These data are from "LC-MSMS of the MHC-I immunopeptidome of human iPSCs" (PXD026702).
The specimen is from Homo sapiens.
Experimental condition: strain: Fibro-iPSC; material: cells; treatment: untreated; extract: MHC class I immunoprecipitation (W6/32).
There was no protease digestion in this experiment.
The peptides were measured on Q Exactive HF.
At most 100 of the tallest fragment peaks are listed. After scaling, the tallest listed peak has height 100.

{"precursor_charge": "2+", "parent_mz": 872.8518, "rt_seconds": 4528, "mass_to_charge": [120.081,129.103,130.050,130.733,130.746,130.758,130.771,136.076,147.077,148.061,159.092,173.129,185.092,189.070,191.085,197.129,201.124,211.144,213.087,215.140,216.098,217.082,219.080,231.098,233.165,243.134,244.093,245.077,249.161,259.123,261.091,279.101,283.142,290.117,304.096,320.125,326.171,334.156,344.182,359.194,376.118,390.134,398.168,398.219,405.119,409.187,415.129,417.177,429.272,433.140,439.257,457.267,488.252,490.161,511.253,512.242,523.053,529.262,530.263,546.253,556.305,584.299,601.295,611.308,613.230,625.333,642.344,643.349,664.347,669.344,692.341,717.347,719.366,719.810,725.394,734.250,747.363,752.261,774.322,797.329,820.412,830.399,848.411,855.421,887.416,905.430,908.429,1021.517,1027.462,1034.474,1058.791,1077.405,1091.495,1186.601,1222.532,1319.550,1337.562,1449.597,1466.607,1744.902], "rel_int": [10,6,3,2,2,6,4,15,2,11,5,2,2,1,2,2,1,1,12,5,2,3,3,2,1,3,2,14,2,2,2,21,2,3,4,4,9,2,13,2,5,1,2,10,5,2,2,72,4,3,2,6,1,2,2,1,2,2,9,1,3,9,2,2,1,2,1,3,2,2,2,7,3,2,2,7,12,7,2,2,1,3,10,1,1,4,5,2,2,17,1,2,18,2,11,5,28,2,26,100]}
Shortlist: {"FLHWYTGEGMDEME": "99%"}
Monoisotopic mass: 1743.6909 Da
Precursor error: -1.1 ppm
Intensity explained: 38%
Bonds covered: 11 of 13
Fragment assignments: y1 = 148.061, y2 = 279.101, b3 = 398.219, b4 = 584.299, b5 = 747.363, b6 = 848.411, b7 = 905.430, b8 = 1034.474, b9 = 1091.495, b9++ = 546.253, b10 = 1222.532, b11 = 1337.562, b12 = 1466.607, y1-H2O = 130.050, y2-H2O = 261.091, y3-H2O = 390.134, b6-H2O = 830.399, b7-H2O = 887.416, b11-H2O = 1319.550, a2 = 233.165, a4 = 556.305, a5 = 719.366, a6 = 820.412, int GEG = 244.093, int GMD = 304.096, int MDE = 376.118, int EGMD = 433.140, F immonium = 120.081, Y immonium = 136.076, W immonium = 159.092